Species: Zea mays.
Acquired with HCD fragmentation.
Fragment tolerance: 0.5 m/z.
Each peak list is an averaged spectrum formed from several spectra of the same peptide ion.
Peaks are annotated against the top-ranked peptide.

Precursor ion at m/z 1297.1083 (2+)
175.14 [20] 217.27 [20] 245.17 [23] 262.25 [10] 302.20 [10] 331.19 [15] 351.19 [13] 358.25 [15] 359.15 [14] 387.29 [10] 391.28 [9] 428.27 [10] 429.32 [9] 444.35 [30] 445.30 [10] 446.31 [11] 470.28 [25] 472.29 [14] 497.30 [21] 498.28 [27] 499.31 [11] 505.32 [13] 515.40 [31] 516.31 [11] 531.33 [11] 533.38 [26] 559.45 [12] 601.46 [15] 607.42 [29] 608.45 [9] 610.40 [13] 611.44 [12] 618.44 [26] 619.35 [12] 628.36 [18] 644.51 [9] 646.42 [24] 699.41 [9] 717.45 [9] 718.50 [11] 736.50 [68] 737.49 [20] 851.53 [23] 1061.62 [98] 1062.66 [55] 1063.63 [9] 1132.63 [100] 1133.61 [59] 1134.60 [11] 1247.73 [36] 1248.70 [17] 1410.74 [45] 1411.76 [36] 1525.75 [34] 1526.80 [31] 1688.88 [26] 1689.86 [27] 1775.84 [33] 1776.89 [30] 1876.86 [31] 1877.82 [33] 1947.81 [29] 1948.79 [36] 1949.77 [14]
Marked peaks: 387.29 = y3 | 444.35 = y4 | 607.42 = y5 | 736.50 = y6 | 851.53 = y7 | 1061.62 = y9 | 1132.63 = y10 | 1247.73 = y11 | 1410.74 = y12 | 1525.75 = y13 | 1688.88 = y14 | 1775.84 = y15 | 1876.86 = y16 | 1947.81 = y17 | 533.38 = b6 | 646.42 = b7 | 717.45 = b8 | 718.50 = y6-18 | 515.40 = b6-18 | 628.36 = b7-18 | 699.41 = b8-18 | 358.25 = a5 | 505.32 = a6 | 618.44 = a7 | 175.14 = b2 or y1 | 445.30 = y4 isotope | 516.31 = b6-18 isotope | 608.45 = y5 isotope | 737.49 = y6 isotope | 1062.66 = y9 isotope | 1133.61 = y10 isotope | 1248.70 = y11 isotope | 1411.76 = y12 isotope | 1526.80 = y13 isotope | 1689.86 = y14 isotope | 1776.89 = y15 isotope | 1877.82 = y16 isotope | 1948.79 = y17 isotope
Potential peptides:
1. SSGGPFIATSYDYDAPIDEYGLVR (confidence 0.99)
Formula: C117H169N27O40; Theoretical neutral mass: 2592.2020 Da; Bond coverage: 15 of 23